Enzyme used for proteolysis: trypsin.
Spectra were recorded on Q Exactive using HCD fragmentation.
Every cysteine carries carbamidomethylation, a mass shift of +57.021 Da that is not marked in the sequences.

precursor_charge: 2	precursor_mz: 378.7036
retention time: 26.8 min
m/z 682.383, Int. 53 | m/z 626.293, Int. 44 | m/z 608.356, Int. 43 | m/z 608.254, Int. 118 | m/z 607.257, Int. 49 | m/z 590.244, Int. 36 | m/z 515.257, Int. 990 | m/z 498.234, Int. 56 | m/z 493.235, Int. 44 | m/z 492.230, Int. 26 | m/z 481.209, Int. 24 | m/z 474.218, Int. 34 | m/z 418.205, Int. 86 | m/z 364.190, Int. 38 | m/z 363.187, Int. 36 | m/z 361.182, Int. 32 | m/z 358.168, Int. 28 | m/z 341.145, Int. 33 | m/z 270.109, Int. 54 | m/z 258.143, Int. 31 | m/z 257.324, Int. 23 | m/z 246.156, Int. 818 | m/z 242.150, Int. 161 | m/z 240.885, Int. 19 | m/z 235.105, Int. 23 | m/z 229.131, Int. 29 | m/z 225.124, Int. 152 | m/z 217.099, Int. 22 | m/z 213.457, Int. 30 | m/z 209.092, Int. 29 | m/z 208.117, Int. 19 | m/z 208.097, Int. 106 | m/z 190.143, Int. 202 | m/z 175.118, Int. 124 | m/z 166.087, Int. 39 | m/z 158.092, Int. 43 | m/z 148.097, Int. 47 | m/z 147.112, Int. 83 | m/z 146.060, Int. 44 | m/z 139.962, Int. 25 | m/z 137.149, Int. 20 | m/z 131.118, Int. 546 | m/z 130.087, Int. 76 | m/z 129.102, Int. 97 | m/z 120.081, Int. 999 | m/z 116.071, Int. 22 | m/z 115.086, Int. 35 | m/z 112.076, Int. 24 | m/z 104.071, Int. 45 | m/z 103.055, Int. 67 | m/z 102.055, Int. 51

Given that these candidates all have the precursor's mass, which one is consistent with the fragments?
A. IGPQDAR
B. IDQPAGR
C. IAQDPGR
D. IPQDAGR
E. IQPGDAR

Answer: E, IQPGDAR.

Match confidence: 0.98
Fragment annotation:
158.09	y1-NH3
175.12	y1
225.12	b2-NH3
229.13	y2-NH3
242.15	b2
246.16	y2
270.11	internal PGD
341.15	internal PGDA
361.18	y3
418.21	y4
493.24	b5-H2O
498.23	y5-NH3
515.26	y5
626.29	y6-NH3